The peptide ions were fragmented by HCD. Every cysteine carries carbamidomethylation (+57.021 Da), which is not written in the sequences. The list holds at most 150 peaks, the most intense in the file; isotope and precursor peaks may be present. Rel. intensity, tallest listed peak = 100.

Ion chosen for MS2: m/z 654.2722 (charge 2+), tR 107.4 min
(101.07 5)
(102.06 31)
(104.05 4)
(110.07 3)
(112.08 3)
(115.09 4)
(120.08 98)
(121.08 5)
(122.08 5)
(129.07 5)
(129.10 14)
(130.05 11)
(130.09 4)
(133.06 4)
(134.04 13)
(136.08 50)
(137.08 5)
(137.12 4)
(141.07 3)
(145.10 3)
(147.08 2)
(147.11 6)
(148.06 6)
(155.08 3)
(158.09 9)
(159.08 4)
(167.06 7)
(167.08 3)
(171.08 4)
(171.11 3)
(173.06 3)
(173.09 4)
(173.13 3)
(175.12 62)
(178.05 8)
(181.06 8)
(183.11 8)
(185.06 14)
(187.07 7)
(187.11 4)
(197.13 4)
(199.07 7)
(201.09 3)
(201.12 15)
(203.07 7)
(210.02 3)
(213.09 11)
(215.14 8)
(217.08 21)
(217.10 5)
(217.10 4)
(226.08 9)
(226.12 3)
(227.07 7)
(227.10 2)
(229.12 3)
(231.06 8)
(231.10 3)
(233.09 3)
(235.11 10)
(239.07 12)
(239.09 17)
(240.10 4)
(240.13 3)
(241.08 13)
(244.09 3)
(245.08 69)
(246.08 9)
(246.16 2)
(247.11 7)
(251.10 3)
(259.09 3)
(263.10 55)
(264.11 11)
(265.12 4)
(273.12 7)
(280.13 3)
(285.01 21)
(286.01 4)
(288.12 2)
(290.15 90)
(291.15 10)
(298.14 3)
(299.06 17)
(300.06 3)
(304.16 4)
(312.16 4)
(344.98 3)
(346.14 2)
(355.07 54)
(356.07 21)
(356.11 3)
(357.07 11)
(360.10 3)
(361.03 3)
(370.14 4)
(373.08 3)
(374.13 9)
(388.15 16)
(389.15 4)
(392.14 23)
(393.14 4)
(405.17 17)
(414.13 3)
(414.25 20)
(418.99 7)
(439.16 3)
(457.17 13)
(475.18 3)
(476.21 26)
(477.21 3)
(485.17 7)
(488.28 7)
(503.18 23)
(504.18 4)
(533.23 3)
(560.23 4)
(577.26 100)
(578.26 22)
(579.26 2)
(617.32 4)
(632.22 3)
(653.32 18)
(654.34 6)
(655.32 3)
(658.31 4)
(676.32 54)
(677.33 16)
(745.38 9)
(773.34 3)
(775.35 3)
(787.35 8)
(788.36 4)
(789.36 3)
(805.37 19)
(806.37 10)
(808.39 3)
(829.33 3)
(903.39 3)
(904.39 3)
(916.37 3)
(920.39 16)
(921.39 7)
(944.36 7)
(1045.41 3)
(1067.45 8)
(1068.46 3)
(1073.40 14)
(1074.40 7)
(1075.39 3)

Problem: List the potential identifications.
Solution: (pyro)-QEFDEVTADDR
Probability: 99%
Close rivals: none in contention

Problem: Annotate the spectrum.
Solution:
- y1, 175.12
- y2, 290.15
- y3, 405.17
- y4, 476.21
- y5, 577.26
- y6, 676.32
- y7, 805.37
- y8, 920.39
- y9, 1067.45
- b2, 241.08
- b3, 388.15
- b4, 503.18
- b5, 632.22
- y1-17, 158.09
- y2-17, 273.12
- y5-17, 560.23
- y5-18^2, 280.13
- y6-18, 658.31
- y7-18, 787.35
- b3-18, 370.14
- b4-18, 485.17
- a2, 213.09
- a4, 475.18
- TA-28 internal, 145.10
- TA-18 internal, 155.08
- AD-28 internal, 159.08
- TA internal, 173.09
- VT-28 internal, 173.13
- VT-18 internal, 183.11
- AD internal, 187.07
- VT internal, 201.12
- DD-28 internal, 203.07
- DE-28 internal, 217.08
- DE-18 internal, 227.07
- EV internal, 229.12
- DD internal, 231.06
- FD-28 internal, 235.11
- DE internal, 245.08
- FD internal, 263.10
- TAD internal, 288.12
- EFD internal, 392.14
- immonium Q, 101.07
- immonium E, 102.06
- immonium F, 120.08
- immonium F iso1, 121.08
- DE internal iso1, 246.08
- FD internal iso1, 264.11
- y2 iso1, 291.15
- EFD internal iso1, 393.14
- y4 iso1, 477.21
- b4 iso1, 504.18
- y5 iso1, 578.26
- y5 iso2, 579.26
- y6 iso1, 677.33
- y7-18 iso1, 788.36
- y7-18 iso2, 789.36
- y7 iso1, 806.37
- y8 iso1, 921.39
- y9 iso1, 1068.46

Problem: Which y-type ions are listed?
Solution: y1, y2, y3, y4, y5, y6, y7, y8 and y9.